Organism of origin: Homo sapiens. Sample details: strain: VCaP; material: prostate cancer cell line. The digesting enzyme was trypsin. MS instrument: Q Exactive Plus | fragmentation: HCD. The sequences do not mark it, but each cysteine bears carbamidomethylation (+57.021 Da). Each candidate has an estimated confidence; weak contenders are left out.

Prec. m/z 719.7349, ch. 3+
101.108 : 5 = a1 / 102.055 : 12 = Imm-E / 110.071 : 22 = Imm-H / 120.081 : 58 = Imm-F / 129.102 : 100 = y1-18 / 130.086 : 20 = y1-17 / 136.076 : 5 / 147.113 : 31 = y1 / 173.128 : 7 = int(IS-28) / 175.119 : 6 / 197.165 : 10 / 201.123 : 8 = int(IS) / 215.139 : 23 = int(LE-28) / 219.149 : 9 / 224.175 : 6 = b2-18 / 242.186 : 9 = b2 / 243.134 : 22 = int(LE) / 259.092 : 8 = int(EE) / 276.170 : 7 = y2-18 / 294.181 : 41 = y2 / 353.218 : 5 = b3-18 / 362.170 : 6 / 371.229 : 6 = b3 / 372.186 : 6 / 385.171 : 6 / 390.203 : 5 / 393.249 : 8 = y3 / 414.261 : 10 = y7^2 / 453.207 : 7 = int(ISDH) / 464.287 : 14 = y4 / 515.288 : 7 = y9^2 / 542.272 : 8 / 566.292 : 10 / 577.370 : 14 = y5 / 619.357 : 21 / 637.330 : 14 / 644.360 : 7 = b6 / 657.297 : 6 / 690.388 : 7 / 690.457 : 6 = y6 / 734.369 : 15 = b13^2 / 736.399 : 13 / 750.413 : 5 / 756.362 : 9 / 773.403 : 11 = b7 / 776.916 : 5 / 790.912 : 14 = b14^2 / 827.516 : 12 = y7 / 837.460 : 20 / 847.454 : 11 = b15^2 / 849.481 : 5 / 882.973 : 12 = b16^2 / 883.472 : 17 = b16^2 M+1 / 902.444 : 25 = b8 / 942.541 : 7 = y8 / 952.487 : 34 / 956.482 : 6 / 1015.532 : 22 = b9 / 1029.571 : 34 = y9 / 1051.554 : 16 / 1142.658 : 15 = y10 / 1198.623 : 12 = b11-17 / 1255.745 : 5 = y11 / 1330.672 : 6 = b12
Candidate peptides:
1. KLESSVEELISDHLLAVFK | confident, 99%
Mods: none
Theoretical neutral mass: 2156.1729 Da
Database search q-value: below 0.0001
Protein match: tRNA pseudouridine synthase Pus10 (PUS10, Q3MIT2)
Residues: 313-331
Species: Homo sapiens
Measured neutral mass: 2156.183 Da